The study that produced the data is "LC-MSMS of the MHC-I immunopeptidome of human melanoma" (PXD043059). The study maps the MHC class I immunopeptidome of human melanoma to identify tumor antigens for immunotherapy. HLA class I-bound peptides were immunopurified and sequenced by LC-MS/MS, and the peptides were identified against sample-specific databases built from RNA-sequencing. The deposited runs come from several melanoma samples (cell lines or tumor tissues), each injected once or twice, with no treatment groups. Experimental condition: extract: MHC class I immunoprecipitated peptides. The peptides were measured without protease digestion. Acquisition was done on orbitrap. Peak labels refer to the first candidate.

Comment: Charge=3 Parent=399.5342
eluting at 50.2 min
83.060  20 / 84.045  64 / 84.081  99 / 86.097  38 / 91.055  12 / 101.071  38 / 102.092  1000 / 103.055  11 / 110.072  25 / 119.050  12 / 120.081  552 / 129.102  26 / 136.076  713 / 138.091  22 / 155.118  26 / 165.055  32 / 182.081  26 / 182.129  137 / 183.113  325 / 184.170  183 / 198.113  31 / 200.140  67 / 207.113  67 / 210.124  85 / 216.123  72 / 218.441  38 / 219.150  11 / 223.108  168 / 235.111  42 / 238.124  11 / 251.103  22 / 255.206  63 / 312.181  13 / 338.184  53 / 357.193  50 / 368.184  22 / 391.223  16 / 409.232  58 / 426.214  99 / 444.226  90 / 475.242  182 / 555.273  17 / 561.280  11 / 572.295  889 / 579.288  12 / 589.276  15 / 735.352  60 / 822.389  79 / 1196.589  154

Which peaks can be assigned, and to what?
- 182.081: y1+
- 338.184: y2+
- 475.242: y3+
- 238.124: y3++
- 572.295: y4+
- 735.352: y5+
- 368.184: y5++
- 822.389: y6+
- 555.273: y4-NH3+
- 210.124: b2-H2O+
- 357.193: b3-H2O+
- 444.226: b4-H2O+
- 101.071: a1+
- 200.140: a2+
- 1196.589: precursor+
- 223.108: int(SY-CO)
- 251.103: int(SY)
- 391.223: int(PHR)
- 84.045: Imm-Q-NH3
- 110.072: Imm-H
- 120.081: Imm-F
- 136.076: Imm-Y

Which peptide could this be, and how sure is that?
1. QVFSYPHRY (0.99)